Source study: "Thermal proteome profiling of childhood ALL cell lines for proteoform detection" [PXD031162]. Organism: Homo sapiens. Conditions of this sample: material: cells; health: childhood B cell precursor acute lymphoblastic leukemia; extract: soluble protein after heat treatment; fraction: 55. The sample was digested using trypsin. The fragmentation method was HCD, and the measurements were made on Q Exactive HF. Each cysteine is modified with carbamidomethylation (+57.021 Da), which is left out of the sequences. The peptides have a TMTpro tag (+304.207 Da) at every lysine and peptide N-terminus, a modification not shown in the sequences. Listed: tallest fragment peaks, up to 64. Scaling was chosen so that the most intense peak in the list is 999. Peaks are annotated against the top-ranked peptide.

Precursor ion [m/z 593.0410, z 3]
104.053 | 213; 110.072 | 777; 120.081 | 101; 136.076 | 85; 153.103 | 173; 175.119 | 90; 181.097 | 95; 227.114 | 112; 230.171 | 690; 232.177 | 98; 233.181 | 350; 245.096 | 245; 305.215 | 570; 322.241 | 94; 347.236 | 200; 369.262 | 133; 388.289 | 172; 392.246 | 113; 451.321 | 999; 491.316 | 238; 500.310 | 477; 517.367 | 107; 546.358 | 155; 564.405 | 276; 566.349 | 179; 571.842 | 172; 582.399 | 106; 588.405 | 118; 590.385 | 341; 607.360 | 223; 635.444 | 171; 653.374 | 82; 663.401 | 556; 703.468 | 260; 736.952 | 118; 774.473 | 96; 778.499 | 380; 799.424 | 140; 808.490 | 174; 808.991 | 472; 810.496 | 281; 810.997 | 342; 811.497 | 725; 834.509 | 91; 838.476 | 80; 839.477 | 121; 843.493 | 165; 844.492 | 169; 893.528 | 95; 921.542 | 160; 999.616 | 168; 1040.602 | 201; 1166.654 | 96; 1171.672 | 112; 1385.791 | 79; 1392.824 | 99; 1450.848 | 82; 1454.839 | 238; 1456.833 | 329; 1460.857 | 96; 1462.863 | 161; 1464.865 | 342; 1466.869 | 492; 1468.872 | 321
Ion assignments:
* 120.081 = F immonium
* 305.215 = tag ion
* 369.262 = b1++
* 451.321 = y1+
* 500.310 = b3++
* 564.405 = y2+
* 571.842 = b4++
* 607.360 = b5++
* 635.444 = y3+
* 778.499 = y4+
* 893.528 = y5+
* 999.616 = b3+
* 1040.602 = y6+
Suggested sequence: KFDE[Methyl]ALK (very likely)
Modified residues: methylation on E4
Chemical formula: C64[13C]21H140N12[15N]6O21
Precursor mass error: +2.5 ppm
Bonds covered: 6 of 6
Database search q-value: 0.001
Protein's organism: Homo sapiens
Observed mass: 1776.101 Da